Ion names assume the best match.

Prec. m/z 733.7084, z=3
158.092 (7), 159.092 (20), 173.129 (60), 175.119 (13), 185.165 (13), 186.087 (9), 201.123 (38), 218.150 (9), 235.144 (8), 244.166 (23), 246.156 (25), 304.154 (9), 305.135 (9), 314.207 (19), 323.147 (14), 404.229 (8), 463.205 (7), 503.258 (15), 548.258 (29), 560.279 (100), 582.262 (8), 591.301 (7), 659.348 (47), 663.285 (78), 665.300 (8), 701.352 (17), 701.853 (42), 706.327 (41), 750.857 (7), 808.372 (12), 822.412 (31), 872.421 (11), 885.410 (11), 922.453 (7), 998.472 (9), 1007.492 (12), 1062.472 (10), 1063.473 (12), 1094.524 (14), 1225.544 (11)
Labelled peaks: 173.13: a2, 201.12: b2, 244.17: y2, 314.21: b3, 750.86: y12++, 808.37: y13++, 885.41: y14-NH3++
Best hit: SILVK[Carbamyl]DTQAM[Oxidation]KEMHFHPK 20%; or SILVK[Carbamyl]DTQAMKEM[Oxidation]HFHPK 15%; or other 65%
Precursor neutral mass: 2198.103 Da

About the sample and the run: The material is from Homo sapiens. The sample: strain: SH-SY5Y; material: cells; genotype: stably expressing Tau minigene; treatment: GAPDH mRNA probe pull-down (control); extract: RNA antisense purification after UV crosslinking. Digested with trypsin. Instrument: Q Exactive HF; fragmentation: HCD.